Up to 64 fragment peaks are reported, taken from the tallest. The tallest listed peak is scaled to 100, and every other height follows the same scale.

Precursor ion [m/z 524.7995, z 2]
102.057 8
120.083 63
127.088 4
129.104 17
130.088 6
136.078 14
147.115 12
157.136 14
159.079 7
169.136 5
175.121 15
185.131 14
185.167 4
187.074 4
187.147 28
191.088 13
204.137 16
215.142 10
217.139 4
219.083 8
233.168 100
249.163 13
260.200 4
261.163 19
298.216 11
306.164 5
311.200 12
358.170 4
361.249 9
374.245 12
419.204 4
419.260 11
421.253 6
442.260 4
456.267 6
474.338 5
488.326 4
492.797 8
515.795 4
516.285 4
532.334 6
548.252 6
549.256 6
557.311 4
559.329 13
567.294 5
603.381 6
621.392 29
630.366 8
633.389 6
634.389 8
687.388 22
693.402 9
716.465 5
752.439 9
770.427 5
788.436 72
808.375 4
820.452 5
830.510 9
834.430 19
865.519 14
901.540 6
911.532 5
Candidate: M[Oxidation]ANLEITLK
Certainty: 0.90
Chemical formula: C45H81N11O15S | Error: +20.0 ppm | Intensity explained: 16% | Stretches of unproven order: none
Identified fragments:
  129.10 y1-H2O
  191.09 a2
  147.12 y1
  830.51 y7
  361.25 y3
  102.06 Imm-E
  219.08 b2
  492.80 prec-CH4SO^2
  901.54 y8
  130.09 y1-NH3
  603.38 y5
  716.47 y6
  474.34 y4
  516.29 prec-NH3^2
  515.80 prec-H2O^2
  260.20 y2

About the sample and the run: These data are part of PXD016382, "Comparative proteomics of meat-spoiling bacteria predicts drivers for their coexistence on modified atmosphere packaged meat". Sample conditions: material: bacterial cells; medium: meat simulation medium; time: exponential growth phase. For digestion, trypsin was used. Mass spectrometer: Q Exactive HF-X. Fragmentation method: HCD.